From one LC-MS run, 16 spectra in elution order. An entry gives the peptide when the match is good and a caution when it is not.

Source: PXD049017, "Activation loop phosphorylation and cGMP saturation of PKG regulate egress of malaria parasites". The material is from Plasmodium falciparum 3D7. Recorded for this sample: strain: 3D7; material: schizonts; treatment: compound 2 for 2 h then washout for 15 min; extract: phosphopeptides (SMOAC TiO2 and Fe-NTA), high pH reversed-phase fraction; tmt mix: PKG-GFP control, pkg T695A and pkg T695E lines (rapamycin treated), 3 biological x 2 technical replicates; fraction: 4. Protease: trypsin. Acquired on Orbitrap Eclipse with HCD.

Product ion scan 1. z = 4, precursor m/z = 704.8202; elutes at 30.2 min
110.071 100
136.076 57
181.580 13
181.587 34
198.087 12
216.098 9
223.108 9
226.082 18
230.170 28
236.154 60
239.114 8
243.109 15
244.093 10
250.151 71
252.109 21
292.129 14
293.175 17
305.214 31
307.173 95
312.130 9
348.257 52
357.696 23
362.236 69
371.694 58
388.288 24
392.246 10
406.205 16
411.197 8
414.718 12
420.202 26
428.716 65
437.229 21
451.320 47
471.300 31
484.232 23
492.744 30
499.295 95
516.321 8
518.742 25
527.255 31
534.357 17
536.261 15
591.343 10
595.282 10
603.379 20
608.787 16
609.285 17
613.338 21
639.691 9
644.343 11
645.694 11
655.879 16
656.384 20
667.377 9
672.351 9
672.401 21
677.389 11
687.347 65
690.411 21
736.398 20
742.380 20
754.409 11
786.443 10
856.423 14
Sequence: [TMTpro]-GHNENQS[Phospho]YYQSTHNSSM[Oxidation]K[TMTpro]
Assignment confidence: 40%
Next best: [TMTpro]-GHNENQSYYQSTHNSS[Phospho]M[Oxidation]K[TMTpro] 30%; [TMTpro]-GHNENQSYYQSTHNS[Phospho]SM[Oxidation]K[TMTpro] 15%
Positional isomers that this scan does not fully resolve.
Ion assignments under the best match: 451.320 = y1, 362.236 = b1, 499.295 = b2, 250.151 = b2++, 613.338 = b3, 307.173 = b3++, 742.380 = b4, 371.694 = b4++, 856.423 = b5, 428.716 = b5++, 492.744 = b6++, 534.357 = y2-CH4SO, 667.377 = y3-H2O, 754.409 = y4-H2O, 420.202 = b5-NH3++, 484.232 = b6-NH3++, 527.255 = b7-H3PO4++, 608.787 = b8-H3PO4++, 471.300 = a2, 198.087 = internal-QS-H2O, 216.098 = internal-QS, 226.082 = internal-NE-H2O, 239.114 = internal-TH, 243.109 = internal-NQ, 244.093 = internal-NE, 252.109 = internal-HN, 292.129 = internal-YQ, 110.071 = H immonium, 136.076 = Y immonium, 305.214 = whole tag, 609.285 = b8-H3PO4++ iso1

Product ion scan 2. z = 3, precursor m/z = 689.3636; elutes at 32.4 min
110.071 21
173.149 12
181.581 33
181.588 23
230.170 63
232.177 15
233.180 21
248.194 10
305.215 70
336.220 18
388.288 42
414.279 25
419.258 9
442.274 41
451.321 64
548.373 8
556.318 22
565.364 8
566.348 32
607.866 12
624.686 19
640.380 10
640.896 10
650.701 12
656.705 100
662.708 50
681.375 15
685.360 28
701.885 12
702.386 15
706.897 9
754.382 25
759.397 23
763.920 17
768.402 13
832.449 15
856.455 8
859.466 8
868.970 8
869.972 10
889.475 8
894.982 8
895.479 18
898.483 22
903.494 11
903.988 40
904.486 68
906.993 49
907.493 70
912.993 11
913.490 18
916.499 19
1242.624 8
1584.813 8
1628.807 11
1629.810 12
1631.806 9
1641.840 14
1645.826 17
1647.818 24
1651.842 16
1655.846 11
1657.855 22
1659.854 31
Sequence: [TMTpro]-HNES[Phospho]TK[TMTpro]DDK[TMTpro]
Assignment confidence: 98%
Ion assignments: 451.321 = y1, 566.348 = y2, 681.375 = y3, 607.866 = y5++, 442.274 = b1, 556.318 = b2, 685.360 = b3, 706.897 = y7-H3PO4++, 763.920 = y8-H3PO4++, 754.382 = b4-H3PO4, 701.885 = b7-H3PO4++, 759.397 = b8-H3PO4++, 414.279 = a1, 656.705 = precursor-H3PO4+++, 110.071 = H immonium, 305.215 = whole tag, 702.386 = b7-H3PO4++ iso1

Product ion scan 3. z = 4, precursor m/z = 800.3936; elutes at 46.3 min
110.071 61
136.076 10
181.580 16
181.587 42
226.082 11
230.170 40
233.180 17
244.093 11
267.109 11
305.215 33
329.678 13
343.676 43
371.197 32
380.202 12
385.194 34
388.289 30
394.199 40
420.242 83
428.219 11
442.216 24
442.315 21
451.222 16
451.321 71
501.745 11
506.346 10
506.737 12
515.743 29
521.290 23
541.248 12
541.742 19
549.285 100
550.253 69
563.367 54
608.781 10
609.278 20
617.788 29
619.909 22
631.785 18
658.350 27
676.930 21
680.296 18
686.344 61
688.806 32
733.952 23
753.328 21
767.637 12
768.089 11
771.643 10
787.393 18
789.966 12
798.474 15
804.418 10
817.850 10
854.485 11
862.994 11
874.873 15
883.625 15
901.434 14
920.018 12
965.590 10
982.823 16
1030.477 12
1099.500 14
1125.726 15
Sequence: [TMTpro]-DEHTNES[Phospho]YNEENNINQK[TMTpro]K[TMTpro]
Assignment confidence: 99%
Ion assignments: 451.321 = y1, 883.625 = y2, 442.315 = y2++, 506.346 = y3++, 1125.726 = y4, 563.367 = y4++, 619.909 = y5++, 676.930 = y6++, 733.952 = y7++, 798.474 = y8++, 862.994 = y9++, 920.018 = y10++, 420.242 = b1, 549.285 = b2, 686.344 = b3, 343.676 = b3++, 787.393 = b4, 394.199 = b4++, 901.434 = b5, 451.222 = b5++, 1030.477 = b6, 515.743 = b6++, 789.966 = y8-NH3++, 854.485 = y9-NH3++, 385.194 = b4-H2O++, 442.216 = b5-H2O++, 506.737 = b6-H2O++, 1099.500 = b7-H3PO4, 550.253 = b7-H3PO4++, 631.785 = b8-H3PO4++, 688.806 = b9-H3PO4++, 753.328 = b10-H3PO4++, 817.850 = b11-H3PO4++, 874.873 = b12-H3PO4++, 521.290 = a2, 658.350 = a3, 226.082 = internal-NE-H2O, 244.093 = internal-NE, 267.109 = internal-EH, 110.071 = H immonium, 136.076 = Y immonium, 305.215 = whole tag

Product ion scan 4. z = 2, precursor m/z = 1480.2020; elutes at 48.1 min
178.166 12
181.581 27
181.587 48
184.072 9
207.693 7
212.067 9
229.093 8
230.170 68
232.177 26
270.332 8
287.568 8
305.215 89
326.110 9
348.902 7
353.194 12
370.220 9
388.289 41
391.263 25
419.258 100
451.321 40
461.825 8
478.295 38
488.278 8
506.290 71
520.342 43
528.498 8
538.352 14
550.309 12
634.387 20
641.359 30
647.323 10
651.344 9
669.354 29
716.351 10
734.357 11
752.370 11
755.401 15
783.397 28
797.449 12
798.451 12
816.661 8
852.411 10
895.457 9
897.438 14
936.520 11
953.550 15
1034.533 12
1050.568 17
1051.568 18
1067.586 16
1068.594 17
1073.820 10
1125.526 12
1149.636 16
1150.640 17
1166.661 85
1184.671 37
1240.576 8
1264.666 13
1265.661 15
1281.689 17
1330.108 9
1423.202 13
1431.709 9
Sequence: [TMTpro]-NSYNNNNNNNIDVNRYNS[Phospho]K[TMTpro]
Assignment confidence: 99%
Ion assignments: 451.321 = y1, 419.258 = b1, 506.290 = b2, 669.354 = b3, 783.397 = b4, 897.438 = b5, 1125.526 = b7, 520.342 = y2-H3PO4, 634.387 = y3-H3PO4, 797.449 = y4-H3PO4, 953.550 = y5-H3PO4, 1067.586 = y6-H3PO4, 1166.661 = y7-H3PO4, 1281.689 = y8-H3PO4, 852.411 = y11-NH3++, 488.278 = b2-H2O, 651.344 = b3-H2O, 391.263 = a1, 478.295 = a2, 641.359 = a3, 755.401 = a4, 229.093 = internal-NN, 370.220 = internal-VNR, 305.215 = whole tag, 798.451 = y4-H3PO4 iso1, 1068.594 = y6-H3PO4 iso1

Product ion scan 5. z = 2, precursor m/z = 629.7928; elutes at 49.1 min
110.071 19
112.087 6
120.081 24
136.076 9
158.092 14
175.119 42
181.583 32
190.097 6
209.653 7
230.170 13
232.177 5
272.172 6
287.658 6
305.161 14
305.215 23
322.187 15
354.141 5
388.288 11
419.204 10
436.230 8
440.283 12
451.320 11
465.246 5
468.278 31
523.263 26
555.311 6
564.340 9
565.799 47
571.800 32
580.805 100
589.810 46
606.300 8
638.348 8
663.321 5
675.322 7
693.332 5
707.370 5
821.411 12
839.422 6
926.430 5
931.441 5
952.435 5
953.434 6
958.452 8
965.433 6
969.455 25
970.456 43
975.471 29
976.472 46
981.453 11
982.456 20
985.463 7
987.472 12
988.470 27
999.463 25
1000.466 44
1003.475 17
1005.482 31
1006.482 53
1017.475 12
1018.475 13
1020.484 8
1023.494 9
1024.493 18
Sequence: [TMTpro]-YST[Phospho]SNFR
Assignment confidence: 95%
Ion assignments: 175.119 = y1, 322.187 = y2, 436.230 = y3, 523.263 = y4, 468.278 = b1, 555.311 = b2, 158.092 = y1-NH3, 305.161 = y2-NH3, 419.204 = y3-NH3, 606.300 = y5-H3PO4, 693.332 = y6-H3PO4, 638.348 = b3-H3PO4, 839.422 = b5-H3PO4, 440.283 = a1, 580.805 = precursor-H3PO4++, 112.087 = R-NH3 immonium, 120.081 = F immonium, 136.076 = Y immonium, 305.215 = whole tag

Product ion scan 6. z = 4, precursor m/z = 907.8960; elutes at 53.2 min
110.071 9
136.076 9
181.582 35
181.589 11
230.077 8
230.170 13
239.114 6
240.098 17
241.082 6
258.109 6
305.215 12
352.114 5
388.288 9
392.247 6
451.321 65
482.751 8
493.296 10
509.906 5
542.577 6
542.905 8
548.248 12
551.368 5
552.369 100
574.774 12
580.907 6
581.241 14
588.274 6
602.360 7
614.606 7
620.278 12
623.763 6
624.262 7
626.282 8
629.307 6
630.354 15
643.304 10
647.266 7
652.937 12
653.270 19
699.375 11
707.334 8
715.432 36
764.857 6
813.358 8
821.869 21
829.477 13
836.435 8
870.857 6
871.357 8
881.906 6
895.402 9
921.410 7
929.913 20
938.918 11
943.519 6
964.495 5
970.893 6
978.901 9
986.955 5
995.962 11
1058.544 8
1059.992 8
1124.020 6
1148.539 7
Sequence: [TMTpro]-STHS[Phospho]HQS[Phospho]DHQNDFSLQQEDNNYTK[TMTpro]
Assignment confidence: 99%
Ion assignments: 451.321 = y1, 552.369 = y2, 715.432 = y3, 829.477 = y4, 943.519 = y5, 1058.544 = y6, 392.247 = b1, 493.296 = b2, 630.354 = b3, 699.375 = b4-H3PO4, 836.435 = b5-H3PO4, 964.495 = b6-H3PO4, 482.751 = b6-H3PO4++, 623.763 = b8-H3PO4++, 870.857 = b12-H3PO4++, 602.360 = a3, 230.077 = internal-ND, 239.114 = internal-TH, 240.098 = internal-QE-H2O, 258.109 = internal-QE, 110.071 = H immonium, 136.076 = Y immonium, 305.215 = whole tag, 624.262 = b8-H3PO4++ iso1, 871.357 = b12-H3PO4++ iso1

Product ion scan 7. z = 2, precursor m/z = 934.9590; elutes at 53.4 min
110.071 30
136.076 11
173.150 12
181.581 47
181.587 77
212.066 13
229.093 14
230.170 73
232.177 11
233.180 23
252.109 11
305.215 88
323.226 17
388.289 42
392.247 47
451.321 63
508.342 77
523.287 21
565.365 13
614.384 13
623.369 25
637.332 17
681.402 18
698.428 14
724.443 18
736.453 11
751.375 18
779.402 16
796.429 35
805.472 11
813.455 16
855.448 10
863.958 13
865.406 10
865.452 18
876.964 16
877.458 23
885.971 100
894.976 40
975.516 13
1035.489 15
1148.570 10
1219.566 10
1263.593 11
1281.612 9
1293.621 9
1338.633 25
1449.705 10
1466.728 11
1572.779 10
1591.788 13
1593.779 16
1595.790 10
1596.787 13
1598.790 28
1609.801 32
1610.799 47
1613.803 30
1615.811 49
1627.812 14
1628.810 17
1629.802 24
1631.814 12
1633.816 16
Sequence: [TMTpro]-SMNNNTS[Phospho]IDGK[TMTpro]
Assignment confidence: 85%
Next best: [TMTpro]-SMNNNT[Phospho]SIDGK[TMTpro] 15%
Positional isomers that this scan does not fully resolve.
Ion assignments under the best match: 451.321 = y1, 508.342 = y2, 623.369 = y3, 736.453 = y4, 392.247 = b1, 523.287 = b2, 637.332 = b3, 751.375 = b4, 805.472 = y5-H3PO4, 1035.489 = b7-H3PO4, 1148.570 = b8-H3PO4, 1263.593 = b9-H3PO4, 885.971 = precursor-H3PO4++, 305.215 = whole tag

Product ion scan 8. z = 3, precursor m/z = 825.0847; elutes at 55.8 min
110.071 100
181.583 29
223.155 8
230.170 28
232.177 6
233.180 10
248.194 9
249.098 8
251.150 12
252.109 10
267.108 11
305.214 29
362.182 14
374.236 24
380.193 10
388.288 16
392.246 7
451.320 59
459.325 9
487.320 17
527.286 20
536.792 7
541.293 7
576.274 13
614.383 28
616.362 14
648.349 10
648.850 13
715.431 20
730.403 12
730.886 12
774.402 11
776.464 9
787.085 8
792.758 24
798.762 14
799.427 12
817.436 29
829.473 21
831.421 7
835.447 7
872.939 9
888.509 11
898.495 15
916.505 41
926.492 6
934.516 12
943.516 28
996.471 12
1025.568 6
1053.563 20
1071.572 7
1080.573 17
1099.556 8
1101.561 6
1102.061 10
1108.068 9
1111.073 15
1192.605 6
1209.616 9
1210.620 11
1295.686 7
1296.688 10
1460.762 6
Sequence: [TMTpro]-S[Phospho]IENSVHLEHNNTYK[TMTpro]
Assignment confidence: 99%
Ion assignments: 451.320 = y1, 614.383 = y2, 715.431 = y3, 829.473 = y4, 943.516 = y5, 1080.573 = y6, 1209.616 = y7, 576.274 = b7++, 926.492 = y5-NH3, 487.320 = b2-H3PO4, 616.362 = b3-H3PO4, 730.403 = b4-H3PO4, 817.436 = b5-H3PO4, 916.505 = b6-H3PO4, 996.471 = b6-H2O, 1053.563 = b7-H3PO4, 527.286 = b7-H3PO4++, 1295.686 = b9-H3PO4, 648.349 = b9-H3PO4++, 223.155 = internal-HL-CO, 249.098 = internal-EH-H2O, 251.150 = internal-HL, 252.109 = internal-HN, 267.108 = internal-EH, 362.182 = internal-HLE-H2O, 380.193 = internal-HLE, 110.071 = H immonium, 305.214 = whole tag, 648.850 = b9-H3PO4++ iso1, 1210.620 = y7 iso1, 1296.688 = b9-H3PO4 iso1

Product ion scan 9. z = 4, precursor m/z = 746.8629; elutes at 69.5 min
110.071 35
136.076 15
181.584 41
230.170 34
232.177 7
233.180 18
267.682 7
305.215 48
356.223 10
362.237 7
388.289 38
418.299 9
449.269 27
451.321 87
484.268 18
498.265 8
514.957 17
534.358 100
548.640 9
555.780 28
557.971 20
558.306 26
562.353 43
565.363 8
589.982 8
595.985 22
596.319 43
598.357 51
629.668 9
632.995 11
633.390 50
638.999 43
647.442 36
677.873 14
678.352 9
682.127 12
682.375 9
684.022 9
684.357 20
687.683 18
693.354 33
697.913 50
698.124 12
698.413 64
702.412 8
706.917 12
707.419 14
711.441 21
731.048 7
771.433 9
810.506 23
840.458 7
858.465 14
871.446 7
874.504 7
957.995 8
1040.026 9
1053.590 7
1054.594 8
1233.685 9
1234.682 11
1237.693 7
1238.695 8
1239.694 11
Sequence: [TMTpro]-GSIASS[Phospho]S[Phospho]HDK[TMTpro]ENEYIM[Oxidation]K[TMTpro]
Assignment confidence: 40%
Next best: [TMTpro]-GSIAS[Phospho]SS[Phospho]HDK[TMTpro]ENEYIM[Oxidation]K[TMTpro] 30%; [TMTpro]-GSIAS[Phospho]S[Phospho]SHDK[TMTpro]ENEYIM[Oxidation]K[TMTpro] 30%
Positional isomers that this scan does not fully resolve.
Ion assignments under the best match: 451.321 = y1, 598.357 = y2, 711.441 = y3, 356.223 = y3++, 874.504 = y4, 362.237 = b1, 449.269 = b2, 562.353 = b3, 633.390 = b4, 647.442 = y3-CH4SO, 810.506 = y4-CH4SO, 1053.590 = y6-CH4SO, 702.412 = b5-H2O, 534.358 = a3, 110.071 = H immonium, 136.076 = Y immonium, 305.215 = whole tag, 1054.594 = y6-CH4SO iso1

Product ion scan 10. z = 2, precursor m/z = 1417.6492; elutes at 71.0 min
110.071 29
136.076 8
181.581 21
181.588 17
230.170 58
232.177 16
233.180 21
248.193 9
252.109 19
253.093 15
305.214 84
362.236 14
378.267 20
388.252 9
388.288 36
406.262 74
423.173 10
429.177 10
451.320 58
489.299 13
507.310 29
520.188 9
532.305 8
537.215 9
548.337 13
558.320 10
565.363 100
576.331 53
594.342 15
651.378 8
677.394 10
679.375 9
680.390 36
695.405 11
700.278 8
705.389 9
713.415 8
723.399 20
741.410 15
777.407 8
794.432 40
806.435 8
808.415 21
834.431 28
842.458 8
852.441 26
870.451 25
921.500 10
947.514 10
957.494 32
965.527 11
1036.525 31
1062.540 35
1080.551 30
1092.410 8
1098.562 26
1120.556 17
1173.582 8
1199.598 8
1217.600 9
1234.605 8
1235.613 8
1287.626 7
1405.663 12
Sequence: [TMTpro]-TTS[Phospho]FELDHNGNNYYNDNK[TMTpro]
Assignment confidence: 95%
Ion assignments: 451.320 = y1, 565.363 = y2, 680.390 = y3, 794.432 = y4, 957.494 = y5, 1120.556 = y6, 1234.605 = y7, 1405.663 = y9, 406.262 = b1, 507.310 = b2, 548.337 = y2-NH3, 777.407 = y4-NH3, 489.299 = b2-H2O, 576.331 = b3-H3PO4, 723.399 = b4-H3PO4, 852.441 = b5-H3PO4, 965.527 = b6-H3PO4, 1080.551 = b7-H3PO4, 378.267 = a1, 252.109 = internal-HN, 253.093 = internal-DH, 423.173 = internal-HNGN, 110.071 = H immonium, 136.076 = Y immonium, 305.214 = whole tag, 1235.613 = y7 iso1

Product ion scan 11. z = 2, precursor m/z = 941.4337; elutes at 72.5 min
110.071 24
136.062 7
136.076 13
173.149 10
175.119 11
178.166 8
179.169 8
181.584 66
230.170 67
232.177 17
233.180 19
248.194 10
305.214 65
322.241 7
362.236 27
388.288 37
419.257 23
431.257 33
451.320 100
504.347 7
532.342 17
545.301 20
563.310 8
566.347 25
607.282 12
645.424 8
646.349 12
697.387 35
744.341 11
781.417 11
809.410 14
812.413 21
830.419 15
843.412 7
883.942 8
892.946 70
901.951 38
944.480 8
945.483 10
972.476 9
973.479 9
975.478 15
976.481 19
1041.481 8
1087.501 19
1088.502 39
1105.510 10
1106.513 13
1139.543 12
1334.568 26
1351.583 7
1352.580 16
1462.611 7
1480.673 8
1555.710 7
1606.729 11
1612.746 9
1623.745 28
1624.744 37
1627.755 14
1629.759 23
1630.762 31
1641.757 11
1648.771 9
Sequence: [TMTpro]-GSNT[Phospho]YYDMDK[TMTpro]
Assignment confidence: 70%
Next best: [TMTpro]-GS[Phospho]NTYYDMDK[TMTpro] 25%
Positional isomers that this scan does not fully resolve.
Ion assignments under the best match: 451.320 = y1, 566.347 = y2, 697.387 = y3, 812.413 = y4, 975.478 = y5, 362.236 = b1, 563.310 = b3, 431.257 = b2-H2O, 545.301 = b3-H2O, 646.349 = b4-H3PO4, 809.410 = b5-H3PO4, 972.476 = b6-H3PO4, 1087.501 = b7-H3PO4, 136.076 = Y immonium, 305.214 = whole tag, 973.479 = b6-H3PO4 iso1, 976.481 = y5 iso1

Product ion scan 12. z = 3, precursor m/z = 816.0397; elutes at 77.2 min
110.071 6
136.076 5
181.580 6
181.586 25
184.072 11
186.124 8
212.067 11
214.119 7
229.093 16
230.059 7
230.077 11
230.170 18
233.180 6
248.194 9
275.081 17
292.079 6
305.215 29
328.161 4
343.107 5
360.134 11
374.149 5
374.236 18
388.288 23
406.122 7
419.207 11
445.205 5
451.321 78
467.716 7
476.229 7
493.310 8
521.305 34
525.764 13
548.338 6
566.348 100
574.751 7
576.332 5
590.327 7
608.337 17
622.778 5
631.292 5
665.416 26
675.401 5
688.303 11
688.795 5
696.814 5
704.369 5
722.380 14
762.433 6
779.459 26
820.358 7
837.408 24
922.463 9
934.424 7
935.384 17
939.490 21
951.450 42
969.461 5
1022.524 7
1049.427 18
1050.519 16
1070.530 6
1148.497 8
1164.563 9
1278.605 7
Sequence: [TMTpro]-S[Phospho]FSNDNVNNMC[Carbamidomethyl]NVDK[TMTpro]
Assignment confidence: 98%
Ion assignments: 451.321 = y1, 566.348 = y2, 665.416 = y3, 779.459 = y4, 939.490 = y5, 1070.530 = y6, 820.358 = b4, 935.384 = b5, 1049.427 = b6, 1148.497 = b7, 548.338 = y2-H2O, 762.433 = y4-NH3, 922.463 = y5-NH3, 521.305 = b2-H3PO4, 608.337 = b3-H3PO4, 688.303 = b3-H2O, 722.380 = b4-H3PO4, 837.408 = b5-H3PO4, 951.450 = b6-H3PO4, 1050.519 = b7-H3PO4, 1164.563 = b8-H3PO4, 1278.605 = b9-H3PO4, 186.124 = internal-NV-CO, 214.119 = internal-NV, 229.093 = internal-NN, 230.077 = internal-ND, 275.081 = internal-C[Carbamidomethyl]N, 292.079 = internal-MC[Carbamidomethyl], 328.161 = internal-NVN, 360.134 = internal-NNM, 374.149 = internal-C[Carbamidomethyl]NV, 406.122 = internal-NMC[Carbamidomethyl], 305.215 = whole tag

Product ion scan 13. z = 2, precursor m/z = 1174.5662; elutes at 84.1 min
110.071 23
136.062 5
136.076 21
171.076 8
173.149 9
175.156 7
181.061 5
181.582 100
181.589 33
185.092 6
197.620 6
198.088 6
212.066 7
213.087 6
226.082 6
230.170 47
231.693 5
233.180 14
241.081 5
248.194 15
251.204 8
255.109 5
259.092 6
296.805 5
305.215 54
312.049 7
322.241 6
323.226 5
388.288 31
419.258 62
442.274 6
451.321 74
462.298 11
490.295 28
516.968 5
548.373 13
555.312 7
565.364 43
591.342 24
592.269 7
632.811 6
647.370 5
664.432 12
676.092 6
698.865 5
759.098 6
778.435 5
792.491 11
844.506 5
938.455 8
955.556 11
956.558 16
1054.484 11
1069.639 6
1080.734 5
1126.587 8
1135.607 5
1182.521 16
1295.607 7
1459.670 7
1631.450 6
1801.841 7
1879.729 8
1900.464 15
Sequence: [TMTpro]-NATYS[Phospho]DDEIYQVNK[TMTpro]
Assignment confidence: 99%
Ion assignments: 451.321 = y1, 565.364 = y2, 664.432 = y3, 792.491 = y4, 955.556 = y5, 419.258 = b1, 490.295 = b2, 591.342 = b3, 938.455 = b6-H3PO4, 1182.521 = b8-H3PO4, 1295.607 = b9-H3PO4, 462.298 = a2, 136.076 = Y immonium, 305.215 = whole tag

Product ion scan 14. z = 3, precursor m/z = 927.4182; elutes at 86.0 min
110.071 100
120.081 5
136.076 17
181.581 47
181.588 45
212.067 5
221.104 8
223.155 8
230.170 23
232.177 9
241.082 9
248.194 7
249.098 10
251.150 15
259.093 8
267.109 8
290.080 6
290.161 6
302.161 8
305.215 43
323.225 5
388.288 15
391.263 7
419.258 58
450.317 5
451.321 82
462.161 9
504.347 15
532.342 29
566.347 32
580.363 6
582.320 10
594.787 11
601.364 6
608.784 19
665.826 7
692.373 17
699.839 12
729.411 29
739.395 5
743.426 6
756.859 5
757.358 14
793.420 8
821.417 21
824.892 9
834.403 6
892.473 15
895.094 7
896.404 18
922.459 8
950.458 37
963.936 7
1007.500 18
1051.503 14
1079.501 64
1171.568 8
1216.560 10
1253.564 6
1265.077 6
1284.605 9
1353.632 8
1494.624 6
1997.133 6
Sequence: [TMTpro]-NIC[Carbamidomethyl]EEEHLS[Phospho]NYDYYDK[TMTpro]
Assignment confidence: 99%
Ion assignments: 451.321 = y1, 566.347 = y2, 729.411 = y3, 892.473 = y4, 1007.500 = y5, 1284.605 = y7, 419.258 = b1, 532.342 = b2, 692.373 = b3, 821.417 = b4, 950.458 = b5, 1079.501 = b6, 1216.560 = b7, 608.784 = b7++, 1353.632 = y8-H3PO4, 699.839 = b9-H3PO4++, 756.859 = b10-H3PO4++, 391.263 = a1, 504.347 = a2, 793.420 = a4, 922.459 = a5, 1051.503 = a6, 223.155 = internal-HL-CO, 241.082 = internal-EE-H2O, 249.098 = internal-EH-H2O, 251.150 = internal-HL, 259.093 = internal-EE, 267.109 = internal-EH, 290.080 = internal-C[Carbamidomethyl]E, 110.071 = H immonium, 136.076 = Y immonium, 305.215 = whole tag

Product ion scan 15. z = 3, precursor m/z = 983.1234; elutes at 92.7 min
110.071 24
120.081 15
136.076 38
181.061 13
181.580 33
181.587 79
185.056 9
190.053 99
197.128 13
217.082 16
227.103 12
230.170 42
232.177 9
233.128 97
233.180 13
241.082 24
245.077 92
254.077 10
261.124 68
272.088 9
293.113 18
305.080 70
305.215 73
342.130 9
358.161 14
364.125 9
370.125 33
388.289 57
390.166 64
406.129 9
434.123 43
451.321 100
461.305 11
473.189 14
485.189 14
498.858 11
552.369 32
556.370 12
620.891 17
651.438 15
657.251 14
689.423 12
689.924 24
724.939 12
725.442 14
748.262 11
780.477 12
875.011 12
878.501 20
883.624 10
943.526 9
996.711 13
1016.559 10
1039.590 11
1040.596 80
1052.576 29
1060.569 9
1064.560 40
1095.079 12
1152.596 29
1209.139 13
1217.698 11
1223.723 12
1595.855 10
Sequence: [Acetyl]-M[Oxidation]DELDS[Phospho]SFEGSYAHEDLK[TMTpro]K[TMTpro]
Assignment confidence: 55%
Next best: [Acetyl]-M[Oxidation]DELDSS[Phospho]FEGSYAHEDLK[TMTpro]K[TMTpro] 40%
Positional isomers that this scan does not fully resolve.
Ion assignments under the best match: 451.321 = y1, 883.624 = y2, 996.711 = y3, 498.858 = y3++, 556.370 = y4++, 620.891 = y5++, 689.423 = y6++, 724.939 = y7++, 878.501 = y10++, 1016.559 = y12++, 190.053 = b1, 305.080 = b2, 434.123 = b3, 241.082 = b2-CH4SO, 370.125 = b3-CH4SO, 406.129 = a3, 358.161 = internal-DEL, 473.189 = internal-DELD, 110.071 = H immonium, 120.081 = F immonium, 136.076 = Y immonium, 305.215 = whole tag, 725.442 = y7++ iso1

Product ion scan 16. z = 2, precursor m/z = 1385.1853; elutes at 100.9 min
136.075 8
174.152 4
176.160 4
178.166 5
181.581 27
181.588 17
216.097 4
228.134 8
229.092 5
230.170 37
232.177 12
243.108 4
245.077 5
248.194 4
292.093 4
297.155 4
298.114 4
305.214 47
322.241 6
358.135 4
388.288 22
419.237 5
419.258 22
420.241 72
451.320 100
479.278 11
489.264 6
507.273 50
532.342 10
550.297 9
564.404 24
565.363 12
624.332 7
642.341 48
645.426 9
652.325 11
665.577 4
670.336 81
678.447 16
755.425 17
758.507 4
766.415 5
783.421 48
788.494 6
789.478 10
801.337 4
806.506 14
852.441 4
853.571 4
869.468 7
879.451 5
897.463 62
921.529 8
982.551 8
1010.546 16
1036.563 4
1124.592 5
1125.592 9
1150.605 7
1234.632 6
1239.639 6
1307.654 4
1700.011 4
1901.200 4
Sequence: [TMTpro]-DSYININNS[Phospho]LTNDDQNLK[TMTpro]
Assignment confidence: 90%
Next best: [TMTpro]-DSYININNSLT[Phospho]NDDQNLK[TMTpro] 10%
Positional isomers that this scan does not fully resolve.
Ion assignments under the best match: 451.320 = y1, 564.404 = y2, 678.447 = y3, 806.506 = y4, 921.529 = y5, 1036.563 = y6, 1150.605 = y7, 420.241 = b1, 507.273 = b2, 670.336 = b3, 783.421 = b4, 897.463 = b5, 1010.546 = b6, 1124.592 = b7, 788.494 = y4-H2O, 789.478 = y4-NH3, 1234.632 = y8-NH3, 489.264 = b2-H2O, 652.325 = b3-H2O, 879.451 = b5-H2O, 1307.654 = b9-H3PO4, 479.278 = a2, 642.341 = a3, 755.425 = a4, 869.468 = a5, 982.551 = a6, 216.097 = internal-TN, 228.134 = internal-IN, 229.092 = internal-NN, 243.108 = internal-QN, 358.135 = internal-DQN, 136.075 = Y immonium, 305.214 = whole tag